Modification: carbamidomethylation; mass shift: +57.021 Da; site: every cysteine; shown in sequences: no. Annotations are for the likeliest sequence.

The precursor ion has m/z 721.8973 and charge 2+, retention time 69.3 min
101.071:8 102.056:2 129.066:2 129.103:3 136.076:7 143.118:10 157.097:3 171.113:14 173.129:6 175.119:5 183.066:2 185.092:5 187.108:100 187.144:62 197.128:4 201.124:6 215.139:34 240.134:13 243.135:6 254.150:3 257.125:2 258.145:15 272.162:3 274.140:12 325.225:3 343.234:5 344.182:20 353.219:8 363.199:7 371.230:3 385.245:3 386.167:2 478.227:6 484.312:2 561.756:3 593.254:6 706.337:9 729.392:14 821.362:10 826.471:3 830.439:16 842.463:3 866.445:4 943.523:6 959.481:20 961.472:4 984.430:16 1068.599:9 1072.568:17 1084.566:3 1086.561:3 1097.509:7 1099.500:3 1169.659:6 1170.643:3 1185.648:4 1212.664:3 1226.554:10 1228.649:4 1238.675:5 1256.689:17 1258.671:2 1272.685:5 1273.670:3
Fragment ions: 187.11: y2 +PA, 274.14: y3 +S, 830.44: y8, 959.48: y9 +E, 1072.57: y10 +L, 1185.65: y11 +L, 1272.69: y12 +S, 171.11: b2 +VA, 258.15: b3 +S, 371.23: b4 +L, 484.31: b5 +L, 1068.60: b10, 1169.66: b11 +T, 1256.69: b12 +S, 240.13: b3-18, 353.22: b4-18, 1238.68: b12-18, 143.12: a2, 343.23: a4, 157.10: internal SP-28, 173.13: internal SL-28, 185.09: internal SP, 201.12: internal SL, 215.14: internal LE-28, 243.14: internal LE, 254.15: internal ASL-18, 272.16: internal ASL, 344.18: internal LET, 385.25: internal ASLL, 102.06: Imm-E
Plausible peptides:
  VASLLEGRLETSPA: 99%
Chemical formula: C62H107N17O22
Precursor mass error: +1.7 ppm
Share of listed intensity explained: 62%
Backbone bonds with an ion: 8 of 13
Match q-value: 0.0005
From protein: C-CAP/cofactor C-like domain-containing protein (AXG93_613s1030, A0A176VNS2)
Protein positions: 17-30
Termini: one end was not made by the enzyme

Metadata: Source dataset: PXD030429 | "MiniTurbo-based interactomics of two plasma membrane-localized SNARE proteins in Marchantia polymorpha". The sample material stems from Marchantia polymorpha. The proteins underwent trypsin digestion. Instrument and fragmentation method: Q Exactive, HCD.